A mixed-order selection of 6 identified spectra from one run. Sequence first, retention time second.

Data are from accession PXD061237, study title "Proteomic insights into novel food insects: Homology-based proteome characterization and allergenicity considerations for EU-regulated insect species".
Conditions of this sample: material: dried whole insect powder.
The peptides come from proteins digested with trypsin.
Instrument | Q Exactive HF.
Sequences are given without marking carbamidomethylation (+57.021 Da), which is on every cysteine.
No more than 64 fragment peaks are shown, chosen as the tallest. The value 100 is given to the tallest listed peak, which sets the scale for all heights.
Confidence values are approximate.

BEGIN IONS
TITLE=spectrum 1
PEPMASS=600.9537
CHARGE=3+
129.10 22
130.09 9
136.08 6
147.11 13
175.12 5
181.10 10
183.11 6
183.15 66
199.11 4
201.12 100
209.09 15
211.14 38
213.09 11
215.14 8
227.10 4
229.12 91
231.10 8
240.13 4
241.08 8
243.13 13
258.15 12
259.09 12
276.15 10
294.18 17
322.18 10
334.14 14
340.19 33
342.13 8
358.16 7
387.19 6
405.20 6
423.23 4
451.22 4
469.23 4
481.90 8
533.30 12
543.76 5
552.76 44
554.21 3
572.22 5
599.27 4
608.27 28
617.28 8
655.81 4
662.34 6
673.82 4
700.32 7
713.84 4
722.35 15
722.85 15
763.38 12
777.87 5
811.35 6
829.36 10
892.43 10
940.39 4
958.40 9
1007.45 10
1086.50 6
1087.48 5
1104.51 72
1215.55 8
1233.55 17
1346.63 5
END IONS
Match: VEEPIEPDETEKEEK, 99%
Ion assignments:
y1-H2O	129.10
y1-NH3	130.09
y1	147.11
int. PI-CO	183.15
int. EP-CO	199.11
a2	201.12
int. EP-H2O	209.09
int. PI	211.14
int. PD	213.09
int. IE-CO	215.14
int. EP	227.10
b2	229.12
int. ET	231.10
int. EE-H2O	241.08
int. IE	243.13
y2-H2O	258.15
int. EE	259.09
y2	276.15
int. EPI-H2O	322.18
int. EPI	340.19
int. EPD	342.13
b3	358.16
y3-H2O	387.19
y3	405.20
int. EEPI	469.23
y12+++	481.90
y4	533.30
y9-H2O++	543.76
y9++	552.76
int. PDETE	572.22
y10-H2O++	608.27
y10++	617.28
y5	662.34
y11++	673.82
y12++	722.35
y12++ iso1	722.85
y6	763.38
y13-H2O++	777.87
y7	892.43
y8	1007.45
y9-H2O	1086.50
y9-NH3	1087.48
y9	1104.51
y10-H2O	1215.55
y10	1233.55
y11	1346.63
tR = 19.7 min

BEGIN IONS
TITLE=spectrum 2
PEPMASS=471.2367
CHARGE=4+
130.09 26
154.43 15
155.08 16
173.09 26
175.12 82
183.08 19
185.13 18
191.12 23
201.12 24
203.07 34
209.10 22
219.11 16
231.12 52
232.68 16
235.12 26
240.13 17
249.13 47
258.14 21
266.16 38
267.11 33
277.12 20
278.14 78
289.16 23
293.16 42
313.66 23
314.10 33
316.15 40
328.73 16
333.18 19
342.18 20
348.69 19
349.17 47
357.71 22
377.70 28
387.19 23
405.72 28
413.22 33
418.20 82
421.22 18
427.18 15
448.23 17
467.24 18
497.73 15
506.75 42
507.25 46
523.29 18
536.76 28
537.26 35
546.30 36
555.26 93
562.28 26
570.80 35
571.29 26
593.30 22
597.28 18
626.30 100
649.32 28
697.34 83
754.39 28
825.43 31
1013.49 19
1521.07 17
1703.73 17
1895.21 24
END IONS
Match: KKHEAFESDLAAHQDR, 99%
Ion assignments:
y1	175.12
y4++	278.14
b5-NH3++	289.16
y5++	313.66
int. SDL	316.15
y6++	349.17
int. SDLA	387.19
y7++	405.72
y3	418.20
y9-H2O++	497.73
y9++	506.75
y9++ iso1	507.25
b9++	536.76
y4-H2O	537.26
y4	555.26
b10++	593.30
y5	626.30
y6	697.34
tR = 14.4 min

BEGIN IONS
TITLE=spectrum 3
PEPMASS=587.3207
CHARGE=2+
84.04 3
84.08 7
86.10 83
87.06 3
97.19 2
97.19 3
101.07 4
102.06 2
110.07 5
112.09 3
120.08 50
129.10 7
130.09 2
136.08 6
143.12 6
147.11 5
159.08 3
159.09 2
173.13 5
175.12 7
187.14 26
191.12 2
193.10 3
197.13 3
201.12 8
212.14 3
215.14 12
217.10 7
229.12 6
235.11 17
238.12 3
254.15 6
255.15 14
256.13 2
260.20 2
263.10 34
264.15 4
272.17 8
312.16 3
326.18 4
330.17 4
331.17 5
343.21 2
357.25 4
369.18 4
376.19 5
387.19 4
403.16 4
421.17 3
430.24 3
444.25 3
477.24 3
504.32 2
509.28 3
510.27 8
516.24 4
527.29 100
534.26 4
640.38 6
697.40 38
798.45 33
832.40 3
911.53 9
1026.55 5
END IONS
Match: FDLTGIPSAPR, 99%
Ion assignments:
immonium L/I	86.10
immonium R-NH3	112.09
immonium F	120.08
int. TG	159.08
y1	175.12
int. LT-CO	187.14
int. LT-H2O	197.13
int. DL-CO	201.12
int. LT	215.14
int. DL	229.12
a2	235.11
int. PSA-H2O	238.12
y2-NH3	255.15
int. PSA	256.13
b2	263.10
y5++	264.15
y2	272.17
int. DLT-H2O	312.16
y3-NH3	326.18
int. DLT	330.17
y3	343.21
b3	376.19
int. DLTG	387.19
y4	430.24
b4	477.24
y5-H2O	509.28
y5-NH3	510.27
b5-H2O	516.24
y5	527.29
b5	534.26
y6	640.38
y7	697.40
y8	798.45
y9	911.53
y10	1026.55
tR = 37.7 min

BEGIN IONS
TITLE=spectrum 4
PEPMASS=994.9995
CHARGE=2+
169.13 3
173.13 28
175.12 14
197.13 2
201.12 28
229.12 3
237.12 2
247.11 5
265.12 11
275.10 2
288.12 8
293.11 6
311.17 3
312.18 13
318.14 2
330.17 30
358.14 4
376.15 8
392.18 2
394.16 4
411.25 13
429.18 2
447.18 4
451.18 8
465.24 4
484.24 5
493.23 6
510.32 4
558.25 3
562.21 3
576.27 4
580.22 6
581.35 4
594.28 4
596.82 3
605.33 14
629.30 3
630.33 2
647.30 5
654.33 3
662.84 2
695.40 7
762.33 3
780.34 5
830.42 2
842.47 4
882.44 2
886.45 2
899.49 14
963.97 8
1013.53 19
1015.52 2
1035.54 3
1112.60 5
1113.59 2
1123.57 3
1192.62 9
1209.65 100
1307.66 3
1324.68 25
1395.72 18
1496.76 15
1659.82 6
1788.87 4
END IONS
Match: TVEYTADPVNGFNAVVHR, 99%
Ion assignments:
int. PV-CO	169.13
a2	173.13
y1	175.12
int. PV	197.13
b2	201.12
int. VE	229.12
int. YT-CO	237.12
int. YT-H2O	247.11
int. YT	265.12
int. EY-H2O	275.10
int. TAD	288.12
int. EY	293.11
int. PVN	311.17
y2	312.18
b3	330.17
int. EYT-H2O	376.15
int. VEY	392.18
int. EYT	394.16
y3	411.25
int. YTAD	451.18
b4	493.23
y4	510.32
b5-H2O	576.27
y5	581.35
b5	594.28
y11-NH3++	596.82
y11++	605.33
b6-H2O	647.30
y12-NH3++	654.33
y12++	662.84
y6	695.40
b7-H2O	762.33
b7	780.34
y15++	830.42
y7	842.47
y8	899.49
y9	1013.53
y10	1112.60
y11-NH3	1192.62
y11	1209.65
y12-NH3	1307.66
y12	1324.68
y13	1395.72
y14	1496.76
y15	1659.82
y16	1788.87
tR = 35.2 min

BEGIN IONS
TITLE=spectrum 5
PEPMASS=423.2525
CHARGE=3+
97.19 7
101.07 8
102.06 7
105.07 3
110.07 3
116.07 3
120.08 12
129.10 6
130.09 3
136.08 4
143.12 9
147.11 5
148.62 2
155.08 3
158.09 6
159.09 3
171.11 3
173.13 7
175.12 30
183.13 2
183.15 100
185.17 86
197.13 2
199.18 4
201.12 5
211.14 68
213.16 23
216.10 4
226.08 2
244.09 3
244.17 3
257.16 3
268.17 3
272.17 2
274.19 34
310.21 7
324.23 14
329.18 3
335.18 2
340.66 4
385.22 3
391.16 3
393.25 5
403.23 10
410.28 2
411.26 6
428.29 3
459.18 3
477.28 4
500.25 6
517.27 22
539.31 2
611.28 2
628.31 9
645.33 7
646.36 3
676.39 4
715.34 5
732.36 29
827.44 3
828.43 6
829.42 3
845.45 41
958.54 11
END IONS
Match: VIPIISQNEVR, 99%
Ion assignments:
immonium Q	101.07
immonium E	102.06
y1-NH3	158.09
int. IS-CO	173.13
y1	175.12
int. IP-CO	183.15
a2	185.17
int. IS	201.12
int. IP	211.14
b2	213.16
int. SQ	216.10
int. NE-H2O	226.08
int. NE	244.09
y2-NH3	257.16
y2	274.19
b3	310.21
int. IPI	324.23
y3-H2O	385.22
y3	403.23
int. PIIS	411.26
int. SQNE	459.18
y4-NH3	500.25
y4	517.27
y5-NH3	628.31
y5	645.33
y6-NH3	715.34
y6	732.36
y7-H2O	827.44
y7	845.45
y8	958.54
tR = 32.4 min

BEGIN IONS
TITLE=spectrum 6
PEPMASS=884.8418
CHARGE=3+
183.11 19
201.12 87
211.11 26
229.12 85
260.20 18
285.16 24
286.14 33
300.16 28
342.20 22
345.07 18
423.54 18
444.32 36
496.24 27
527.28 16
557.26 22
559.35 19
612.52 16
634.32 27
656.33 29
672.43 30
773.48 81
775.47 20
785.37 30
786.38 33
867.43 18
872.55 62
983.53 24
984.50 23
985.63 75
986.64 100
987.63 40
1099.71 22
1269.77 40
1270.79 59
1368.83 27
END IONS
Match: EVIGDAAEVVSTLVNGILVTIDALLK, 99%
Ion assignments:
a2	201.12
b2-H2O	211.11
b2	229.12
y2	260.20
int. NGI	285.16
int. IGD	286.14
int. AEV	300.16
b3	342.20
y4	444.32
b5-H2O	496.24
y5	559.35
b7	656.33
y6	672.43
y7	773.48
b8	785.37
y8	872.55
y9	985.63
y12	1269.77
y13	1368.83
tR = 103.4 min